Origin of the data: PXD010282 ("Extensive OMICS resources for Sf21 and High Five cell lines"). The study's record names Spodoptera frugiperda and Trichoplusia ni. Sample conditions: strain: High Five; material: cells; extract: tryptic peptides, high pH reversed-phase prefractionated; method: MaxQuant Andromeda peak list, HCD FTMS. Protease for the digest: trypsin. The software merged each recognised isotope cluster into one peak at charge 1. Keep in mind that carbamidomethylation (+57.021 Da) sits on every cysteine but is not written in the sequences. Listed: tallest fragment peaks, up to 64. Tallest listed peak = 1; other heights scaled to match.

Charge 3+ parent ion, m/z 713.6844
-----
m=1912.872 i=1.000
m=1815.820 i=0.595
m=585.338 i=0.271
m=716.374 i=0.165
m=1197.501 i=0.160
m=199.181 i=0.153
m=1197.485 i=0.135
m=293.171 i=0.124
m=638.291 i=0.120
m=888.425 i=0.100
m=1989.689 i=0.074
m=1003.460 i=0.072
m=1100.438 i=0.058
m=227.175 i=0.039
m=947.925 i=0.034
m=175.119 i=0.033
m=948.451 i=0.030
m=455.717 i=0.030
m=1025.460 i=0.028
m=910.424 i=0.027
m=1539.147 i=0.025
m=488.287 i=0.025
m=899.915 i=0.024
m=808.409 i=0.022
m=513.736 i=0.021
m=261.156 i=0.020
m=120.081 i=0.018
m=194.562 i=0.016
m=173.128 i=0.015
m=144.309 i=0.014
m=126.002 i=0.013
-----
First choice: LLPPLRDTDDDGDMPELAR
Confidence: 90%
Other possibilities: none close
Formula: C90H147N25O33S | Theoretical neutral mass: 2138.0314 Da | Precursor mass error: -0.0 ppm | Matched intensity: 79% | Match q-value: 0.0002 | Source protein: Ancient ubiquitous protein 1-like (LOC113497915, A0A7E5VYV4) | Species: Trichoplusia ni
What each peak is: y1 175.119; y4 488.287; y5 585.338; y5²⁺ 293.171; y6 716.374; y8 888.425; y9 1003.460; y16 1815.820; y17 1912.872; y17³⁺ 638.291; b2 227.175; y17-H2O²⁺ 947.925; a2 199.181